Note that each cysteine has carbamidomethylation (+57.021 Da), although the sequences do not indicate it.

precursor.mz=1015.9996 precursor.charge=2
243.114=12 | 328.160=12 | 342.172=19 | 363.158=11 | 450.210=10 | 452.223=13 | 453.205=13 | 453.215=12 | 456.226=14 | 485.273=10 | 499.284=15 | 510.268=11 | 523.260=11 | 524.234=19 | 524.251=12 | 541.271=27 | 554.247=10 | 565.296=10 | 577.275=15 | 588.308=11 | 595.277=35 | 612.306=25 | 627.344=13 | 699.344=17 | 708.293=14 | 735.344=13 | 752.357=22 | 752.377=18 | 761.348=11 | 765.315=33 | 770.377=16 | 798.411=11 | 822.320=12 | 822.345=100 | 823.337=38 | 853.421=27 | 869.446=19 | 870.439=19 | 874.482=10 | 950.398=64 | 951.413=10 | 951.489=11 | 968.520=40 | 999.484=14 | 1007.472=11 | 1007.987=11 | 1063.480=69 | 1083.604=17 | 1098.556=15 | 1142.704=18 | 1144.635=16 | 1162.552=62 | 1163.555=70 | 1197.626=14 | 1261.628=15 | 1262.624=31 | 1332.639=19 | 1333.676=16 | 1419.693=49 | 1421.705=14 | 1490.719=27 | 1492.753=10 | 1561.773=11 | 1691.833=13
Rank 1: NGAVQAASAVVLQGGEEM[Oxidation]QR (near certain)
Mods: oxidation on M18
Elemental formula: C82H139N27O31S
Calculated mass: 2029.9851 Da
Mass error: -0.2 ppm
Explained intensity: 64%
Cleavages seen: 13 of 19
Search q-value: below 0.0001
Protein match: Xaa-Pro dipeptidase (Pepd, Q11136)
Position in protein: 37-56
Taxon: Mus musculus
Order not fixed by the main ion series: N1-V4, M18-R20
Fragment matches:
* 342.172 = b4
* 450.210 = y3
* 452.223 = b5-18
* 453.205 = b5-17
* 523.260 = b6-18
* 524.251 = b6-17
* 541.271 = b6
* 595.277 = b7-17
* 612.306 = b7
* 699.344 = b8
* 708.293 = y5
* 752.377 = b9-18
* 765.315 = y6
* 770.377 = b9
* 822.345 = y7
* 869.446 = b10
* 950.398 = y8
* 951.489 = b11-17
* 968.520 = b11
* 999.484 = y9-64
* 1007.472 = p-17^2
* 1063.480 = y9
* 1098.556 = y10-64
* 1162.552 = y10
* 1163.555 = y10+i
* 1197.626 = y11-64
* 1261.628 = y11
* 1332.639 = y12
* 1419.693 = y13
* 1490.719 = y14
* 1561.773 = y15

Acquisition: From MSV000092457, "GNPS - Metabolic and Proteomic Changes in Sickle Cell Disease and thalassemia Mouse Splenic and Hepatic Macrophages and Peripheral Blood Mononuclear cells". Origin (species): Mus musculus. The sample: material: spleen macrophages; health: beta-thalassemia; genotype: Hbbth3/+ (heterozygous beta1/beta2 globin deletion). The proteins had been digested by trypsin. MS used: timsTOF Pro 2.